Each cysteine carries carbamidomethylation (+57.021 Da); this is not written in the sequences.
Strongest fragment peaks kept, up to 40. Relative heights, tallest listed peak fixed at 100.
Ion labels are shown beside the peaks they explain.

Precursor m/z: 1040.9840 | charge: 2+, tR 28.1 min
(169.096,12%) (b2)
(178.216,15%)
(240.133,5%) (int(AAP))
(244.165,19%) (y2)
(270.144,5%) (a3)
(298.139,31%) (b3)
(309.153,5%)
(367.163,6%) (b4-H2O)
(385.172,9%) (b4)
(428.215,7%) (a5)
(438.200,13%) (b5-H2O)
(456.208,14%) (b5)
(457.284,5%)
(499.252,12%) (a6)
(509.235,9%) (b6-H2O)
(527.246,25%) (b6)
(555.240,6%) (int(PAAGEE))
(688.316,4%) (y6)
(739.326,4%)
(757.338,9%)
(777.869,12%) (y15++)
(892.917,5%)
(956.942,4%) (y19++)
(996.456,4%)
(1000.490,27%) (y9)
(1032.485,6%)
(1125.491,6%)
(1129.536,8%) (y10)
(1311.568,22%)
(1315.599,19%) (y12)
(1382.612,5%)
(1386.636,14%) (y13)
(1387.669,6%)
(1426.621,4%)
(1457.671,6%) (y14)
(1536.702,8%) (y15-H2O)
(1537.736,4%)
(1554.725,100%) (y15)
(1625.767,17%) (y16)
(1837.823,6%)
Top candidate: PAESAAPAAGEEPSKEEGEPK
Reliability: 99%
Molecular formula: C87H137N23O36
Theoretical neutral mass: 2079.9597 Da
Precursor mass error: -3.0 ppm
Bonds covered: 12 of 20
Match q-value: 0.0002
Source protein: Brain acid soluble protein 1 (BASP1, P80723)
Location: 129-149
Neutral mass: 2079.953 Da
Peptide ends: one end was not made by the enzyme
Residues the ladder does not order: P1-A2, G10-E11, P13-K15, E16-E19, P20-K21

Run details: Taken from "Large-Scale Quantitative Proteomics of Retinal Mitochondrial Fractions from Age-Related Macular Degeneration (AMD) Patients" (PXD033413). The material is from Homo sapiens. Sample conditions: material: retinal pigment epithelium, organelle-enriched fraction; clinical group: no AMD (Minnesota Grading System stage 1). Proteins were digested with trypsin. These spectra were measured on Orbitrap Fusion Lumos.